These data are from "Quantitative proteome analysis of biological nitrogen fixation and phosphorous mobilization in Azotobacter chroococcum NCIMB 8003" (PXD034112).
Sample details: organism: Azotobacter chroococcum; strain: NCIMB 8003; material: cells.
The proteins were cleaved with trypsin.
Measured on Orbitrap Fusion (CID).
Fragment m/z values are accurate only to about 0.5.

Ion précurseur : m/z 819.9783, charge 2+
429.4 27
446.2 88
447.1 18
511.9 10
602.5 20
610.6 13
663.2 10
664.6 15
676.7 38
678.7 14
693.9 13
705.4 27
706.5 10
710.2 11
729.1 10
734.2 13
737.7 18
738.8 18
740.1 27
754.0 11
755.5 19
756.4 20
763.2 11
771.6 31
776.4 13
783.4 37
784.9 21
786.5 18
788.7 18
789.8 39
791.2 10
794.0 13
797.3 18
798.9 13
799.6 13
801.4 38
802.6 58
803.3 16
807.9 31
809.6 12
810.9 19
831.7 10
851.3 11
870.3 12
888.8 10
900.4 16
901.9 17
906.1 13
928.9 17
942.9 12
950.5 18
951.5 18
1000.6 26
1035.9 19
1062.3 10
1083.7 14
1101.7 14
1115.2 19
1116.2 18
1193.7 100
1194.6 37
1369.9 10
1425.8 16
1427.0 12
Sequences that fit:
#1 GRGPVATVLVQDGTLR 0.99
Modified residues: none; Theoretical neutral mass: 1637.9213 Da; Precursor error: +12.6 ppm; Explained intensity: 33%; Observed mass: 1637.942 Da
Annotation:
b12 1193.7
y4 446.2
b14^2 676.7
b12 isotope 1194.6
y4-NH3 429.4
y9 1000.6
parent-H2O^2 810.9
y7 788.7
b10 950.5
y4 isotope 447.1
y14 1425.8
y10 1101.7
y14 isotope 1427.0
b9 851.3